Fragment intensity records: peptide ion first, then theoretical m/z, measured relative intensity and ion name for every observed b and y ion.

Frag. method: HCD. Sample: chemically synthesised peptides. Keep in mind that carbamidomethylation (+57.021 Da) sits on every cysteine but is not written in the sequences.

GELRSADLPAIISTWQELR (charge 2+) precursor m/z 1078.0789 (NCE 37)
175.12	32	y1+
187.07	9	b2+
288.20	27	y2+
300.16	3	b3+
417.25	2	y3+
456.26	13	b4+
470.25	5	b9++
505.77	6	b10++
543.29	28	b5+
545.30	2	y4+
562.31	3	b11++
614.33	2	b6+
657.36	13	y11++
729.35	100	b7+
731.38	8	y5+
832.43	2	y6+
842.44	13	b8+
919.46	12	y7+
985.05	39	y17++
1010.53	12	b10+
1032.55	12	y8+
1123.61	12	b11+
1145.63	3	y9+
1216.67	2	y10+
1236.69	7	b12+
1313.72	50	y11+
1424.77	3	b14+
1426.81	52	y12+
1541.83	2	y13+
1699.90	10	y15+
1738.91	3	b16+

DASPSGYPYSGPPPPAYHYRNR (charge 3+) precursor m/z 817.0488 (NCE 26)
175.12	1	y1+
187.07	7	b2+
274.10	5	b3+
458.19	1	b5+
515.21	1	b6+
538.77	1	y8++
587.30	2	y9++
635.83	2	y10++
678.27	7	b7+
684.35	8	y11++
712.86	9	y12++
756.38	7	y13++
837.91	5	y14++
886.44	100	y15++
967.97	5	y16++
996.48	8	y17++
1040.00	7	y18++
1088.52	26	y19++
1132.04	3	y20++

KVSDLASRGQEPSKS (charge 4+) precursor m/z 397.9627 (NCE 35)
106.05	12	y1+
209.62	12	y4++
228.17	9	b2+
234.14	24	y2+
315.20	7	b3+
321.18	15	y3+
418.23	40	y4+
430.23	100	b4+
444.73	7	y8++
457.76	4	b9++
488.25	45	y9++
521.79	12	b10++
523.76	43	y10++
543.31	39	b5+

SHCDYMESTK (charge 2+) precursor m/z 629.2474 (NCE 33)
147.11	50	y1+
225.10	100	b2+
335.19	15	y3+
464.24	13	y4+
585.73	41	y9++
663.22	12	b5+
873.37	13	y7+
1033.40	69	y8+

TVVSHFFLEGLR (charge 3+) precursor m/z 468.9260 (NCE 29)
175.12	11	y1+
201.12	31	b2+
288.20	1	y2+
294.18	2	y5++
345.22	14	y3+
474.27	15	y4+
509.78	52	y8++
524.28	2	b5+
553.29	38	y9++
587.35	18	y5+
602.83	100	y10++
652.36	13	y11++
671.35	2	b6+
734.42	25	y6+
818.42	3	b7+
881.49	34	y7+
1018.55	2	y8+

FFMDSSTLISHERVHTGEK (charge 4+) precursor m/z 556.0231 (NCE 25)
147.11	10	y1+
295.14	28	b2+
546.78	11	y9++
590.30	10	y10++
599.30	19	y16+++
642.98	100	y17+++
646.84	17	y11++
692.01	17	y18+++
692.33	18	b18+++
703.38	17	y12++
753.90	14	y13++
797.42	11	y14++
840.94	26	y15++
898.45	42	y16++

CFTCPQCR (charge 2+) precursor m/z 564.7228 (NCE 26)
175.12	4	y1+
280.63	2	y4++
308.11	30	b2+
335.15	5	y2+
360.65	3	y5++
409.15	22	b3+
411.17	3	y6++
463.21	2	y3+
484.71	3	y7++
560.26	80	y4+
569.18	5	b4+
720.29	41	y5+
821.34	100	y6+
954.33	1	b7+
968.41	8	y7+

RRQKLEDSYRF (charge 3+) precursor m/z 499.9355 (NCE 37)
157.11	14	b2++
166.09	43	y1+
221.14	13	b3++
243.13	6	y3++
285.19	13	b4++
313.21	7	b2+
322.19	7	y2+
341.73	8	b5++
406.25	28	b6++
441.27	29	b3+
463.76	100	b7++
485.25	11	y3+
507.28	41	b8++
572.28	90	y4+
588.81	31	b9++
687.31	80	y5+
816.35	67	y6+
929.44	22	y7+
1057.53	9	y8+

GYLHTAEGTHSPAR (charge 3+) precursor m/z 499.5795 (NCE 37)
172.11	7	y3++
175.12	61	y1+
221.09	29	b2+
284.15	30	y5++
334.68	6	y6++
343.21	72	y3+
363.19	13	y7++
427.71	13	y8++
430.24	100	y4+
463.23	15	y9++
471.24	8	b4+
513.75	25	y10++
567.30	27	y5+
582.28	16	y11++
668.35	8	y6+
725.37	28	y7+
854.41	13	y8+
925.45	25	y9+
930.43	6	b9+
1026.50	25	y10+

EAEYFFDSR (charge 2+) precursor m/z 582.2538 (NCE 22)
175.12	2	y1+
201.09	16	b2+
262.15	23	y2+
330.13	18	b3+
336.16	4	y5++
377.18	32	y3+
417.69	13	y6++
482.21	5	y7++
493.19	4	b4+
517.73	1	y8++
524.25	91	y4+
640.26	4	b5+
671.31	100	y5+
787.33	1	b6+
834.38	47	y6+
902.36	1	b7+
963.42	23	y7+
1034.46	2	y8+

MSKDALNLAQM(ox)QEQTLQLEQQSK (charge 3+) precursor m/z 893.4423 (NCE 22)
147.11	26	y1+
234.14	50	y2+
362.20	23	y3+
490.26	59	y4+
536.78	19	b10++
619.30	75	y5+
646.32	21	b6+
732.39	78	y6+
738.84	36	b13++
802.87	43	b14++
803.89	33	y13++
853.40	34	b15++
860.45	100	y7+
867.92	38	y14++
873.45	34	b8+
903.44	27	y15++
973.53	51	y8+
973.97	26	b17++
1017.00	21	y17++
1030.51	27	b18++
1073.54	25	y18++
1074.58	62	y9+
1095.03	28	b19++
1159.06	25	b20++
1331.68	27	y11+

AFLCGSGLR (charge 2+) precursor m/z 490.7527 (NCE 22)
175.12	4	y1+
219.11	77	b2+
288.20	1	y2+
325.16	7	y6++
332.20	24	b3+
345.22	4	y3+
381.70	88	y7++
432.26	6	y4+
455.23	19	y8++
489.28	52	y5+
492.23	7	b4+
549.25	1	b5+
636.28	1	b6+
649.31	100	y6+
762.39	88	y7+
909.46	1	y8+

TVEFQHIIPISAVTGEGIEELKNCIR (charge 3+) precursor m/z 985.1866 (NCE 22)
175.12	17	y1+
201.12	15	b2+
562.28	22	y4+
605.29	20	b5+
616.33	15	y10++
718.40	9	b13++
742.35	38	b6+
855.44	72	b7+
968.52	52	b8+
993.52	82	y18++
1050.06	100	y19++
1061.54	14	y8+
1106.60	54	y20++
1175.13	64	y21++
1196.64	12	b22++
1336.73	9	b12+
1417.71	14	y12+
1722.91	10	b16+

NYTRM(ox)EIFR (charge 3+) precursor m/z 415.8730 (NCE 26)
175.12	10	y1+
278.11	4	b2+
322.19	49	y2+
434.23	17	y6++
435.27	17	y3+
484.75	100	y7++
564.31	6	y4+
566.28	36	y8++
711.35	4	y5+